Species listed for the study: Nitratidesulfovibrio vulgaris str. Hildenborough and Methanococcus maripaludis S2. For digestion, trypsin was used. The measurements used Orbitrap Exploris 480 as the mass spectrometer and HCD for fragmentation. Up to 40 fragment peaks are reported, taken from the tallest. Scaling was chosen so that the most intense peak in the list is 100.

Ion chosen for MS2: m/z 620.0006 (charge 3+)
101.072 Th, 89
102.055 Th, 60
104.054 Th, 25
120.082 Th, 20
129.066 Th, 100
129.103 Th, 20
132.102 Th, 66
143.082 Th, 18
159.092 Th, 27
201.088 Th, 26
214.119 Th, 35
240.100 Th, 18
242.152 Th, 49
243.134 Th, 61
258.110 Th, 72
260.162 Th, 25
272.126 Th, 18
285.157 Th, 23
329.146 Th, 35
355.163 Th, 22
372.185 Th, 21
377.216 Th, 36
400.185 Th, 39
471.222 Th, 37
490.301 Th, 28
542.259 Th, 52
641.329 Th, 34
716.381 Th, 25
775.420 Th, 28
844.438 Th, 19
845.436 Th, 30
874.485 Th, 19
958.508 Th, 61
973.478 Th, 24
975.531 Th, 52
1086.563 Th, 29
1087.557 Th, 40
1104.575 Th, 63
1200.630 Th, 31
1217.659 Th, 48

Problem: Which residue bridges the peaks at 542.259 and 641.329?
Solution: The gap comes to 99.070. The residue that fits is valine (V), residue mass 99.068.

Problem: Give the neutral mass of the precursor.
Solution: 1856.980 Da, obtained as 3 × (m/z − 1.00728).

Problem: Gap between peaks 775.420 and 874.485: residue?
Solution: Measured gap 99.065 versus residue mass 99.068: a match to valine (V).

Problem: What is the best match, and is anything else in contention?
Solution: {"GAEAAAAVLETVRVMEQL": "high, 99%"}

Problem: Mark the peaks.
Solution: 132.10 = y1, 260.16 = y2, 775.42 = y6, 874.49 = y7, 975.53 = y8, 1104.58 = y9, 1217.66 = y10, 129.07 = b2, 258.11 = b3, 329.15 = b4, 400.19 = b5, 471.22 = b6, 542.26 = b7, 641.33 = b8, 242.15 = y2-H2O, 243.13 = y2-NH3, 958.51 = y8-NH3, 1086.56 = y9-H2O, 1087.56 = y9-NH3, 1200.63 = y10-NH3, 240.10 = b3-H2O, 101.07 = a2, 143.08 = int AA, 201.09 = int AE, 214.12 = int AAA, 272.13 = int AEA, 285.16 = int AAAA, 102.06 = immonium E, 104.05 = immonium M

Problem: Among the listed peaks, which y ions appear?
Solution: y1, y2, y6, y7, y8, y9 and y10.